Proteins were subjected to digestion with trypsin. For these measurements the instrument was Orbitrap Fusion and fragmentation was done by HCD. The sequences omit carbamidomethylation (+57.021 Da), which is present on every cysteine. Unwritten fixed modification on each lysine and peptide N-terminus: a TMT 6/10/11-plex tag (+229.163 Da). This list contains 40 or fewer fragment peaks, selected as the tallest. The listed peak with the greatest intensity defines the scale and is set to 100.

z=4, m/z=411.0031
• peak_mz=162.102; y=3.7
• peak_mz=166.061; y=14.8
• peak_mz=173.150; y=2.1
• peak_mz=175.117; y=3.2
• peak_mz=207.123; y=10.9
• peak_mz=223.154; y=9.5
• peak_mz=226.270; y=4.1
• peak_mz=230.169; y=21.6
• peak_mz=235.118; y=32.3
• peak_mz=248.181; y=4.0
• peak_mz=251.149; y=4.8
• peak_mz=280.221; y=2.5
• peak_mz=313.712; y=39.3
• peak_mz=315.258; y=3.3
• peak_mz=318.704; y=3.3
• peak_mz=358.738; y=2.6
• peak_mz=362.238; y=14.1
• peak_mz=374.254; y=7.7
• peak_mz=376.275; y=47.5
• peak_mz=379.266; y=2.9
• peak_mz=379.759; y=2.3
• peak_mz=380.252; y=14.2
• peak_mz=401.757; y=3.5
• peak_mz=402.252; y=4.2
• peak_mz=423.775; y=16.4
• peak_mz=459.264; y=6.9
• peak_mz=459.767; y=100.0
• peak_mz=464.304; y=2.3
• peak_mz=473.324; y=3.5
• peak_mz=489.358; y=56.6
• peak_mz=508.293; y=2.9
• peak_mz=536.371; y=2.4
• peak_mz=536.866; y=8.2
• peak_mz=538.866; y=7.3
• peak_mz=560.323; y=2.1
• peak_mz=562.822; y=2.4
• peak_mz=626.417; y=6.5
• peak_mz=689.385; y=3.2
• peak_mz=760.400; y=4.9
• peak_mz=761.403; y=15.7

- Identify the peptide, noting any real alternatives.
  EKSDPHIK
Estimated confidence: 0.99

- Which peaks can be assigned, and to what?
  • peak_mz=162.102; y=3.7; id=none
• peak_mz=166.061; y=14.8; id=none
• peak_mz=173.150; y=2.1; id=none
• peak_mz=175.117; y=3.2; id=none
• peak_mz=207.123; y=10.9; id=internal PH-CO
• peak_mz=223.154; y=9.5; id=internal HI-CO
• peak_mz=226.270; y=4.1; id=none
• peak_mz=230.169; y=21.6; id=tag ion
• peak_mz=235.118; y=32.3; id=internal PH
• peak_mz=248.181; y=4.0; id=none
• peak_mz=251.149; y=4.8; id=internal HI
• peak_mz=280.221; y=2.5; id=none
• peak_mz=313.712; y=39.3; id=y3^2+
• peak_mz=315.258; y=3.3; id=none
• peak_mz=318.704; y=3.3; id=none
• peak_mz=358.738; y=2.6; id=b2^2+
• peak_mz=362.238; y=14.1; id=y4^2+
• peak_mz=374.254; y=7.7; id=none
• peak_mz=376.275; y=47.5; id=y1
• peak_mz=379.266; y=2.9; id=none
• peak_mz=379.759; y=2.3; id=none
• peak_mz=380.252; y=14.2; id=none
• peak_mz=401.757; y=3.5; id=none
• peak_mz=402.252; y=4.2; id=b3^2+
• peak_mz=423.775; y=16.4; id=none
• peak_mz=459.264; y=6.9; id=none
• peak_mz=459.767; y=100.0; id=b4^2+
• peak_mz=464.304; y=2.3; id=none
• peak_mz=473.324; y=3.5; id=none
• peak_mz=489.358; y=56.6; id=y2
• peak_mz=508.293; y=2.9; id=b5^2+
• peak_mz=536.371; y=2.4; id=none
• peak_mz=536.866; y=8.2; id=none
• peak_mz=538.866; y=7.3; id=none
• peak_mz=560.323; y=2.1; id=internal KSD
• peak_mz=562.822; y=2.4; id=none
• peak_mz=626.417; y=6.5; id=y3
• peak_mz=689.385; y=3.2; id=none
• peak_mz=760.400; y=4.9; id=none
• peak_mz=761.403; y=15.7; id=none